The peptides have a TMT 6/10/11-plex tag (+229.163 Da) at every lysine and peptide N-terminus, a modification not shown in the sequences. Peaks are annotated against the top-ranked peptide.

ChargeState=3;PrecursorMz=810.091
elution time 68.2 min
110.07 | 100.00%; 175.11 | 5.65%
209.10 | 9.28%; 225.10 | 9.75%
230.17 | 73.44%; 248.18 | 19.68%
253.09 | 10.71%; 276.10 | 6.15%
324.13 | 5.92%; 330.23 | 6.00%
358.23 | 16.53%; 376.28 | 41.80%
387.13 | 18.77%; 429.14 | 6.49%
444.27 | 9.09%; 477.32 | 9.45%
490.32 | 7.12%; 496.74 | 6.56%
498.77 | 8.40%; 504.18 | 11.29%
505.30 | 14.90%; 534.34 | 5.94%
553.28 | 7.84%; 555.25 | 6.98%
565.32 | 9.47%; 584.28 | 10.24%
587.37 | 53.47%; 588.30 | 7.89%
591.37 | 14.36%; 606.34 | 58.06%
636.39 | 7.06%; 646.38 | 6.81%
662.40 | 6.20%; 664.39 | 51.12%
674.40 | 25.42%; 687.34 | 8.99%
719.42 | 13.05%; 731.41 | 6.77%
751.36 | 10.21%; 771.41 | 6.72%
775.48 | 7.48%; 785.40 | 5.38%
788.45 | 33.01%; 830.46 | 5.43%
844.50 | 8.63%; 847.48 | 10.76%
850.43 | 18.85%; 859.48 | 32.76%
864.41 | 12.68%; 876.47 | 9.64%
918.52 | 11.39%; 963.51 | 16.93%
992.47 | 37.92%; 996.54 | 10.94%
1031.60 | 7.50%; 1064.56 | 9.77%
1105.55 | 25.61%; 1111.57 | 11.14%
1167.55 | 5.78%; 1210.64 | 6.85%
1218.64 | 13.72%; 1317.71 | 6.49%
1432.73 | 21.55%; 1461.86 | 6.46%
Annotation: 376.28 y1 | 477.32 y2 | 591.37 y3 | 719.42 y4 | 847.48 y5 | 918.52 y6 | 1031.60 y7 | 565.32 b3 | 664.39 b4 | 876.47 b6 | 1167.55 b9 | 830.46 y5-17 | 646.38 b4-18 | 636.39 a4 | 504.18 int PDSM(ox)G | 230.17 intact tag
Proposed sequence: FTSVPDSM(ox)GMVLAQQNTK - very strong, 98%
Formula: C99[13C]8H176N24[15N]2O33S2
Monoisotopic mass: 2427.2544 Da
Share of listed intensity explained: 27%
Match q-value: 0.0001
From protein: Nebulin (NEB, F6U1P4)
Position in protein: 1477-1494
Measured neutral mass: 2427.251 Da

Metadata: The sample derives from Equus caballus. Sample details: strain: Warmblood; material: gluteus medius muscle; mixed groups: myofibrillar myopathy and control horses in one TMT10 set; extract: RIPA buffer protein extract, tryptic peptides. The proteins were cleaved with trypsin. Spectra were acquired on Q Exactive HF.